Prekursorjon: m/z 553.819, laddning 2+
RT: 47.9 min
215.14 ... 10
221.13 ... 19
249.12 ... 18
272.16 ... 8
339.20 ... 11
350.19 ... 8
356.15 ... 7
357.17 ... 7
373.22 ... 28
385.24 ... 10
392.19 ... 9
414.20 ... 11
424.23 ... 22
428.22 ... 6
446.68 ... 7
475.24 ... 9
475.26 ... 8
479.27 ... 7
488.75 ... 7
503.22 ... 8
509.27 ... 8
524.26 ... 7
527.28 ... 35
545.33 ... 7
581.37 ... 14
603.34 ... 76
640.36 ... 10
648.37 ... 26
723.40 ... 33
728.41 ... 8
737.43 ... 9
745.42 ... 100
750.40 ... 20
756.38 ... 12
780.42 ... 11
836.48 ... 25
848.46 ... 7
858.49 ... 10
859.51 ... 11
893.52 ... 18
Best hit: TFIPPISGFK
Confidence in the match: strong, 90%
Calculated mass: 1105.6172 Da; Intensity explained: 30%; Bond coverage: 3 of 9; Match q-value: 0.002; Order taken from the database: T1-F2, P5-K10
Fragment matches:
  221.13 a2
  249.12 b2
  373.22 y7++
  648.37 y6
  745.42 y7
  858.49 y8

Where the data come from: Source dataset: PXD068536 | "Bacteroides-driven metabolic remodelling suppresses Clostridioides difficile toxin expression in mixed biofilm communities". The sample under study is from Phocaeicola dorei CL02T00C15. Sample details: strain: CL02T00C15; medium: SAB+ broth. The protease here was trypsin. Instrument: timsTOF Pro.